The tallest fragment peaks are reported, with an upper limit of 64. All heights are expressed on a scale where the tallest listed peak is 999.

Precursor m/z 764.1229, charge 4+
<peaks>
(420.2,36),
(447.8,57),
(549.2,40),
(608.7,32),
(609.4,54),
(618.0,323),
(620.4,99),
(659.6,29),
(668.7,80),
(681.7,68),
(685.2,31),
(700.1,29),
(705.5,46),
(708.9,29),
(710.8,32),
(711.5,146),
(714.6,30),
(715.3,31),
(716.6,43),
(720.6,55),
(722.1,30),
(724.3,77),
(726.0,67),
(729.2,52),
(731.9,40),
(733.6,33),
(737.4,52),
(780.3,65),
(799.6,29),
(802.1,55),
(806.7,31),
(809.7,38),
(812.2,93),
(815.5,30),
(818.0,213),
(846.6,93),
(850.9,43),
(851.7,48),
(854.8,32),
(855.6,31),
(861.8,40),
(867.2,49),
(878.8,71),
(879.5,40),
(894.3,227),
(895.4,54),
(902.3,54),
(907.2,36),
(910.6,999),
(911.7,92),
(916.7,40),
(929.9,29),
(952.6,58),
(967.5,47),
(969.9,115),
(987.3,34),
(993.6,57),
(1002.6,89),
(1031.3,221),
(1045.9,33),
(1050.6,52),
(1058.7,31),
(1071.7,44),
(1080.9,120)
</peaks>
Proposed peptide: TTALVFHSNEHVNALGQPSGVNC[Carbamidomethyl]AELC[Carbamidomethyl]K (confidence 99%)
Theoretical neutral mass: 3052.4495 Da
Bonds covered: 11 of 27
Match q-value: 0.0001
Protein match: Inhibitory synaptic factor 2A (Insyn2a, Q3USH1)
Protein's organism: Mus musculus
Precursor neutral mass: 3052.462 Da
Residues whose order the peaks leave open: T1-L15, P18-S19, L26-C27
Identified fragments: 420.2 [y3+] | 549.2 [y4+] | 618.0 [y11++] | 620.4 [y5+] | 668.7 [b19+++ or b12++] | 780.3 [y6+] | 812.2 [b23+++] | 818.0 [b15++] | 846.6 [b16++] | 894.3 [y7+] | 895.4 [y7+ isotope] | 910.6 [b17++] | 969.9 [b27+++] | 1002.6 [b19++] | 1031.3 [b20++] | 1050.6 [y9+] | 1080.9 [b21++]

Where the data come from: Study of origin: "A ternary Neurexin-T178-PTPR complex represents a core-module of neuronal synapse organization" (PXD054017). Species listed for the study: Mus musculus and Rattus norvegicus. Digestion was done with trypsin. Which fragmentation method? CID. MS2 resolution: low (0.5 m/z tolerance).